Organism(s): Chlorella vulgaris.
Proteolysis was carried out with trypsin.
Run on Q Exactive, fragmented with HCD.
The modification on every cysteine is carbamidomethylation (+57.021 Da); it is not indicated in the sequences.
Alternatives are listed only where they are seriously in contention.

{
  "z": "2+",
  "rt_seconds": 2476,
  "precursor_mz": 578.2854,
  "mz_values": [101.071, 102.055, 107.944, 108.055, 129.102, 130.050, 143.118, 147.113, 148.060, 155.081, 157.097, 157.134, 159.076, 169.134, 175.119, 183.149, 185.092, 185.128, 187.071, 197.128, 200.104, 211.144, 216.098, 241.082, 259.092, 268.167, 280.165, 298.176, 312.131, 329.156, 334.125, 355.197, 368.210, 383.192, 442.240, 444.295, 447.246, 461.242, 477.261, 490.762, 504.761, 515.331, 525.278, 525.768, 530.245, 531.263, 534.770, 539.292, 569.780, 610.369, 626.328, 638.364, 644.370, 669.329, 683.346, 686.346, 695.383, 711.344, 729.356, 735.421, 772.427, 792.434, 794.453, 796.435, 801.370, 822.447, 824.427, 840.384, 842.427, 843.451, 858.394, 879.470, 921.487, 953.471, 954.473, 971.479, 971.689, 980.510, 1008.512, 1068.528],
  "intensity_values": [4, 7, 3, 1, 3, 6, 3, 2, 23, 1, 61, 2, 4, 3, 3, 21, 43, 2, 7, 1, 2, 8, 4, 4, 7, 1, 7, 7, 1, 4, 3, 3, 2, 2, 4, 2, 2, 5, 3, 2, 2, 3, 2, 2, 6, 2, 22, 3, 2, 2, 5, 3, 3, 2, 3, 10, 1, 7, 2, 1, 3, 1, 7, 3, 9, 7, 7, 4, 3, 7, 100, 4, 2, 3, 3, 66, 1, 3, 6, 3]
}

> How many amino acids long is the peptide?
It contains 11 residues.

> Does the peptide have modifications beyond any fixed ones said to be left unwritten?
No, nothing to report.

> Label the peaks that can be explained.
{"148.060": "y1", "334.125": "y3", "530.245": "y5", "686.346": "y6", "801.370": "y7", "858.394": "y8", "971.479": "y9", "1068.528": "y10", "534.770": "y10++", "185.092": "b2", "298.176": "b3", "355.197": "b4", "626.328": "b6", "822.447": "b8", "879.470": "b9", "1008.512": "b10", "504.761": "b10++", "130.050": "y1-H2O", "259.092": "y2-H2O", "840.384": "y8-H2O", "953.471": "y9-H2O", "525.768": "y10-H2O++", "280.165": "b3-H2O", "157.097": "a2", "794.453": "a8", "980.510": "a10", "159.076": "int. GE-CO", "169.134": "int. PV-CO", "183.149": "int. PL-CO", "187.071": "int. GE", "197.128": "int. PV", "211.144": "int. PL", "268.167": "int. PLG", "329.156": "int. GDR", "383.192": "int. PLGD", "442.240": "int. LGDR", "539.292": "int. PLGDR", "102.055": "imm. E", "954.473": "y9-H2O isotope"}

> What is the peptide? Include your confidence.
SPLGDRPVGEE (confidence 0.99)

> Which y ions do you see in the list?
y1, y3, y5, y6, y7, y8, y9 and y10.